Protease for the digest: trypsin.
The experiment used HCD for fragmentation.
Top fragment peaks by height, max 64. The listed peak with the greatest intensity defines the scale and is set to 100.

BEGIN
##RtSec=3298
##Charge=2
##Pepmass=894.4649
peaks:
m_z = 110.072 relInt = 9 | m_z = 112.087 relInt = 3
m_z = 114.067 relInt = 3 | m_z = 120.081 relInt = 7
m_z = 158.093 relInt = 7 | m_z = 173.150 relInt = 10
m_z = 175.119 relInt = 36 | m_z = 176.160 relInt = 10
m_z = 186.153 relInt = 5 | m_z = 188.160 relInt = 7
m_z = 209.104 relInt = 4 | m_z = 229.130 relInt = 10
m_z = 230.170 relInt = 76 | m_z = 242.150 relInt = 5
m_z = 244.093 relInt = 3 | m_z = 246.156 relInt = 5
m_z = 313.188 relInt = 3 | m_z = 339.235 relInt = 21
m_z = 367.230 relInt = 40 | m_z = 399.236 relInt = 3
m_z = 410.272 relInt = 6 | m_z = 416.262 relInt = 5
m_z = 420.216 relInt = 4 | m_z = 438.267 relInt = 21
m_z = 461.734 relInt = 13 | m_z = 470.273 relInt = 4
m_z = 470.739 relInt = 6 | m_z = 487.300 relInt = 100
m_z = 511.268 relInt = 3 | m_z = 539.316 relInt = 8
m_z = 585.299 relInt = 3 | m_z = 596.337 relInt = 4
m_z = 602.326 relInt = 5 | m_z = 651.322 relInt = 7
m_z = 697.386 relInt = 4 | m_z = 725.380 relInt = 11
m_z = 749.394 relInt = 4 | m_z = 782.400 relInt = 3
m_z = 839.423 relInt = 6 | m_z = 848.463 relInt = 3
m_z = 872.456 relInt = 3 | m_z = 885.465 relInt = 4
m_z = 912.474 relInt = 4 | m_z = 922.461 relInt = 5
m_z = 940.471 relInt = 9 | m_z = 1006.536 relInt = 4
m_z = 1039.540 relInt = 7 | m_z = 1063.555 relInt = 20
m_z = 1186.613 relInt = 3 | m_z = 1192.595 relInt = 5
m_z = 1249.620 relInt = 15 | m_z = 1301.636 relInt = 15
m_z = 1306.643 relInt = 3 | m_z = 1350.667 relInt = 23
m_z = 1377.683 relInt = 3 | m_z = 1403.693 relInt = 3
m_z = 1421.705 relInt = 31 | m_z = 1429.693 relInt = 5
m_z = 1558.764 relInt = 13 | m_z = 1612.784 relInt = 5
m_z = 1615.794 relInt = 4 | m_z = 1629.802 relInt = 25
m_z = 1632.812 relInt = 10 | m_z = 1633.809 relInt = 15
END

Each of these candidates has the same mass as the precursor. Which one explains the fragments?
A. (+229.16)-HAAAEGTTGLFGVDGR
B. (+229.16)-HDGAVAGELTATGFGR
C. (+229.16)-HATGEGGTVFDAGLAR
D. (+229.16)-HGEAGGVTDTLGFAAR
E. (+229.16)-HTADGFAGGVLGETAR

Option C. Match counts for b and y ions: 5 for A, 3 for B, 27 for C, 4 for D and 6 for E.

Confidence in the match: 0.99
Matched peaks:
110.072: immonium H
112.087: immonium R-17
120.081: immonium F
158.093: y1-17
175.119: y1
229.130: y2-17
230.170: tag ion
242.150: internal AGL
244.093: internal GEG
246.156: y2
313.188: internal AGLA
339.235: a1
367.230: b1
399.236: y4-17
410.272: a2
416.262: y4
438.267: b2
461.734: b8-18^2
470.273: y5-17
470.739: b8^2
487.300: y5
511.268: b9-18^2
539.316: b3
585.299: y6-17
596.337: b4
602.326: y6
651.322: b11^2
697.386: a5
725.380: b5
749.394: y7
782.400: b6
839.423: b7
848.463: y8
885.465: precursor-18^2
912.474: a8
922.461: b8-18
940.471: b8
1006.536: y10
1039.540: b9
1063.555: y11
1186.613: b10
1192.595: y12
1249.620: y13
1301.636: b11
1350.667: y14
1403.693: y15-18
1421.705: y15
1429.693: b13